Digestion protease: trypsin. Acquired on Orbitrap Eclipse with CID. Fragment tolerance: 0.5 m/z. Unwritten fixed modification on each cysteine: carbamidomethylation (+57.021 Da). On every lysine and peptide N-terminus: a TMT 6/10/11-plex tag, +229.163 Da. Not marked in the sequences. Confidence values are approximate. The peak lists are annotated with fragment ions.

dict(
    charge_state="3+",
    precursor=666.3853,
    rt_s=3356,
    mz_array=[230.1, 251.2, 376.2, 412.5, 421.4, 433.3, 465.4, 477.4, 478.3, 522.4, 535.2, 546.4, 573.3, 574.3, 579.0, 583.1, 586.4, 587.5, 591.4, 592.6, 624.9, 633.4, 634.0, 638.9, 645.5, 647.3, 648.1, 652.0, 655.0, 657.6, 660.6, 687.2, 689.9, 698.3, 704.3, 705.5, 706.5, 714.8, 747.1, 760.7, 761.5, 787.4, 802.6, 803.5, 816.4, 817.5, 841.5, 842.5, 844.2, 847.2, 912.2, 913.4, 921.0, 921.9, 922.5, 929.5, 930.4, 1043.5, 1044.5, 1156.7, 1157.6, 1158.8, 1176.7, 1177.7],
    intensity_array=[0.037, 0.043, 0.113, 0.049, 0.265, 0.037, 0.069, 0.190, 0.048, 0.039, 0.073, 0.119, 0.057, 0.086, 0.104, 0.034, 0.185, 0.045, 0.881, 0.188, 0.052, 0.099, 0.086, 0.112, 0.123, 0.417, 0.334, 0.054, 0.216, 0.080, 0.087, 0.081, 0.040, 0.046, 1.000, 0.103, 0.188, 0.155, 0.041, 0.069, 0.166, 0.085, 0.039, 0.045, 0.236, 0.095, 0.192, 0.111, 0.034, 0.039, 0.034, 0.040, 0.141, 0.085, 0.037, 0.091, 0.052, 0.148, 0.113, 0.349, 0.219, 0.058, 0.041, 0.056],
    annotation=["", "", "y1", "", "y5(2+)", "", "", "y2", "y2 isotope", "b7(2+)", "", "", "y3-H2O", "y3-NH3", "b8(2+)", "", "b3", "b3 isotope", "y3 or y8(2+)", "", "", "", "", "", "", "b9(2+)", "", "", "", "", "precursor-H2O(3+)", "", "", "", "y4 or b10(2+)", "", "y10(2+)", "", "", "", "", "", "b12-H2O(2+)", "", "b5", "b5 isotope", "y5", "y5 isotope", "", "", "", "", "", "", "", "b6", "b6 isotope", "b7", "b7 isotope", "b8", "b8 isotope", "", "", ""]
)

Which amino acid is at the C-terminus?
K, that is, lysine.

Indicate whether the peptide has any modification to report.
Nope.

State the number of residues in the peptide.
Length: 13 residues.

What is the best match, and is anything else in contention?
QLDTEINLHLNTK, probability 0.99

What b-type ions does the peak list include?
b3, b5, b6, b7, b8 and b9.

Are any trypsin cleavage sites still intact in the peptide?
Missed cleavages: none.

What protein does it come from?
Nucleoprotein TPR (Tpr, F6ZDS4), residues 953 to 965.

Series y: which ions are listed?
y1, y2, y5 and y10.